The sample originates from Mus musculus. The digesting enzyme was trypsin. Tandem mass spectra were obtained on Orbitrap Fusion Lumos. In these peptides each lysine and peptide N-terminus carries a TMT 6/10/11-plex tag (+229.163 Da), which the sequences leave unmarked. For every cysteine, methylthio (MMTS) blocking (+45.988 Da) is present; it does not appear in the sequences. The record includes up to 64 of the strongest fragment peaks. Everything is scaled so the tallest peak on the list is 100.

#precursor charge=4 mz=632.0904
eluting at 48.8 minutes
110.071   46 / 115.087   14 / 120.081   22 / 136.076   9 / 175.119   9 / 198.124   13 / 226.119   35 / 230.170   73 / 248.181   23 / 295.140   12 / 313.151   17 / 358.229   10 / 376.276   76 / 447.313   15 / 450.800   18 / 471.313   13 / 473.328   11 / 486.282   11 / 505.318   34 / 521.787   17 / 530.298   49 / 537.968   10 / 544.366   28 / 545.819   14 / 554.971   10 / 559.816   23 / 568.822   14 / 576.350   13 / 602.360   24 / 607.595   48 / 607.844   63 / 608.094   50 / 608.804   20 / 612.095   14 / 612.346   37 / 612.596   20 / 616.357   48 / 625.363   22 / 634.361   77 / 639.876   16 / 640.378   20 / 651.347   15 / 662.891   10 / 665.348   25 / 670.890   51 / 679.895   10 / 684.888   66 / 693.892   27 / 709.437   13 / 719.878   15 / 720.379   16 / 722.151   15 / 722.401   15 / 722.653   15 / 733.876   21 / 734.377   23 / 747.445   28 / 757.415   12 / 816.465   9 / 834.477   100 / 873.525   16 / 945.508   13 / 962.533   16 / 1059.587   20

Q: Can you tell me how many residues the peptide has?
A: A total of 15 residues.

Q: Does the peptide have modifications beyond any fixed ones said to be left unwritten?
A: Affirmative: phosphorylation on S3.

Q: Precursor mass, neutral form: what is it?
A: Mass (neutral) 2524.332 Da, computed as (m/z − 1.00728) × 4.

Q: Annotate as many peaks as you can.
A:
mz,ion
376.28,y1 +K
505.32,y2 +E
634.36,y3 +E
747.45,y4 +I
834.48,y5 +S
962.53,y6 +Q
1059.59,y7 +P
530.30,y7²⁺
608.80,b6²⁺
665.35,b7²⁺ +I
733.88,b8²⁺ +H
816.47,y5-H2O
945.51,y6-NH3
521.79,y7-NH3²⁺
486.28,b5-H3PO4²⁺
559.82,b6-H3PO4²⁺
684.89,b8-H3PO4²⁺
607.60,parent-H3PO4⁴⁺
198.12,internal PQ-CO
226.12,internal PQ
295.14,internal PQS-H2O
313.15,internal PQS
110.07,Imm-H
120.08,Imm-F
230.17,intact tag
607.84,parent-H3PO4⁴⁺ M+1
608.09,parent-H3PO4⁴⁺ M+2
734.38,b8²⁺ M+1

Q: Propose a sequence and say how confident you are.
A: EGS[+79.9663]KEFIHPQSIEEK
Confidence: very strong

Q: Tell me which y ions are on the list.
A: y1, y2, y3, y4, y5, y6 and y7.

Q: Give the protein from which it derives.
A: Arginyl-tRNA--protein transferase 1 (Ate1, Q9Z2A5), residues 164 to 178.

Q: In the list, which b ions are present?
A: b6, b7 and b8.

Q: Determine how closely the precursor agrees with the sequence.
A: Error in ppm: +5.6 (calculated m/z 632.0869).